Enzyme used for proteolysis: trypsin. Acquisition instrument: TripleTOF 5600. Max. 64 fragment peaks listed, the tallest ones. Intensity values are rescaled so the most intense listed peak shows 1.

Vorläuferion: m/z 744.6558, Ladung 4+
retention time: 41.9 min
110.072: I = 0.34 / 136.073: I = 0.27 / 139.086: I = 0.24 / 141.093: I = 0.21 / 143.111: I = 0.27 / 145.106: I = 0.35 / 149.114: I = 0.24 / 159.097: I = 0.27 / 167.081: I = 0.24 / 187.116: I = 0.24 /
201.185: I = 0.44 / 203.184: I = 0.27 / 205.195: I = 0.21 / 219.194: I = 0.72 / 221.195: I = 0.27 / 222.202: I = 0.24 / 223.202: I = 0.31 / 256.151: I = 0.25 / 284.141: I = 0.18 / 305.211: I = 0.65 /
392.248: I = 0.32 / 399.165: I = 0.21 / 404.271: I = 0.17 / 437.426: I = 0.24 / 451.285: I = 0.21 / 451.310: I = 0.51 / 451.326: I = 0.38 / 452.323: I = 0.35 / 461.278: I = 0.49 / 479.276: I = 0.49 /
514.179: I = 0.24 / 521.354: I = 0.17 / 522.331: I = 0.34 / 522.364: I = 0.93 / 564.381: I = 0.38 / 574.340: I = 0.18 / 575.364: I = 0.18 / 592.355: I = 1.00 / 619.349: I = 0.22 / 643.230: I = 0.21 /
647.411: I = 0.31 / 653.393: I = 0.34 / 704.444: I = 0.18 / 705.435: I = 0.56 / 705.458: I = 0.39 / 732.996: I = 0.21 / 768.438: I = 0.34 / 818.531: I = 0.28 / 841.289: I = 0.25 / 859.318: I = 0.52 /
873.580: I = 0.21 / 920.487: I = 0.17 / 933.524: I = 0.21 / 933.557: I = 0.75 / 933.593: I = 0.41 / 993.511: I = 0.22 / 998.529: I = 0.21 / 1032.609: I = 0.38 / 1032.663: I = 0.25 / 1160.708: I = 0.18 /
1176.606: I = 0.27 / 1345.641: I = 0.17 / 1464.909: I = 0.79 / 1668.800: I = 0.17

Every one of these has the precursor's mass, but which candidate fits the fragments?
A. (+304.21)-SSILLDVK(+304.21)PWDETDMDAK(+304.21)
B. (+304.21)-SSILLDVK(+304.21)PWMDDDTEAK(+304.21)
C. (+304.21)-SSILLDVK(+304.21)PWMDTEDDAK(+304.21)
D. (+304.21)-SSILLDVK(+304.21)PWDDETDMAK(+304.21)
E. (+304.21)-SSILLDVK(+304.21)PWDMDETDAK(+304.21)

Option D, (+304.21)-SSILLDVK(+304.21)PWDDETDMAK(+304.21). A count of matched b and y ions gives 10 for A, 10 for B, 10 for C, 12 for D and 10 for E.

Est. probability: 99%
Labelled peaks: 305.21 = whole tag, 392.25 = b1, 399.17 = internal PWD, 451.29 = a2, 451.33 = y1, 479.28 = b2, 522.36 = y2, 574.34 = b3-H2O, 592.36 = b3, 653.39 = y3, 705.44 = b4, 818.53 = b5, 933.56 = b6, 998.53 = y6, 1032.61 = b7, 1464.91 = b8